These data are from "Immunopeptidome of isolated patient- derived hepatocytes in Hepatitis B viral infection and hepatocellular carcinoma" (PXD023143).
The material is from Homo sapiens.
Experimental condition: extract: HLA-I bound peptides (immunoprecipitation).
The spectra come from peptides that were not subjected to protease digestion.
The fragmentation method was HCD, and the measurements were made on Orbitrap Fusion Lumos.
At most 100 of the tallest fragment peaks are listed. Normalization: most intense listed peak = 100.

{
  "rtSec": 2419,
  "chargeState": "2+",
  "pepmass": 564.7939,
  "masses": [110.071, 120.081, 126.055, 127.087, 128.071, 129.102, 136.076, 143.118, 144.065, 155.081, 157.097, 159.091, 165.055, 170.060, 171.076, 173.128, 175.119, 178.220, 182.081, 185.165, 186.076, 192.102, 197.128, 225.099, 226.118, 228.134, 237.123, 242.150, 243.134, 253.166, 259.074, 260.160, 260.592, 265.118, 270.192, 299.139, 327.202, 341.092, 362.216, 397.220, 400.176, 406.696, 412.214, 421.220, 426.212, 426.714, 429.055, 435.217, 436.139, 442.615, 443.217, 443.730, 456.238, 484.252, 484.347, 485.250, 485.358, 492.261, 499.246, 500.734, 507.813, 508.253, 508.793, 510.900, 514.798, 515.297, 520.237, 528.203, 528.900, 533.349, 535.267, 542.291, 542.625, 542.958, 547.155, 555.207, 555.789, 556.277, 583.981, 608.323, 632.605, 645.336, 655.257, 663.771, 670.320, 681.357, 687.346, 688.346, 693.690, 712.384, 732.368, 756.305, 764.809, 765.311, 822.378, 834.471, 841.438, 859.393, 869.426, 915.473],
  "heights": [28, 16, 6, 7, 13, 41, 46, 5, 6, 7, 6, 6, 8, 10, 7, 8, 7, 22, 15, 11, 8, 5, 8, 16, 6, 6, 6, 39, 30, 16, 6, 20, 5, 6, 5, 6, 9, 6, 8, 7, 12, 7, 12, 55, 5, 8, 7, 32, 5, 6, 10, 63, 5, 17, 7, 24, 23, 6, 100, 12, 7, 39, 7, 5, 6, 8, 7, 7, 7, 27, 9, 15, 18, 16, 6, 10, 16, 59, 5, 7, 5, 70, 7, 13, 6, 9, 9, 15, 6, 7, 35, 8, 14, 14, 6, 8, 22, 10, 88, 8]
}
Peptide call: IRYPDSHQL
Estimated confidence: secure
Other contenders: none in contention
Calculated mass: 1127.5724 Da | Error: +0.8 ppm | Backbone bonds with an ion: 6 of 8 | Protein match: Ras GTPase-activating protein-binding protein 2 (G3BP2, Q9UN86) | Protein positions: 325-333 | Organism: Homo sapiens | Neutral mass: 1127.573 Da
Assigned peaks: {"imm. H": 110.071, "imm. Y": 136.076, "int. SH": 225.099, "y2-H2O": 242.150, "y2-NH3": 243.134, "b2-NH3": 253.166, "y2": 260.160, "b2": 270.192, "y3": 397.220, "b7-H2O++": 426.212, "b7++": 435.217, "y4": 484.252, "b8++": 499.246, "y8++": 508.253, "precursor-H2O++": 555.789, "precursor-NH3++": 556.277, "b5": 645.336, "b6": 732.368, "y7": 859.393, "b7": 869.426}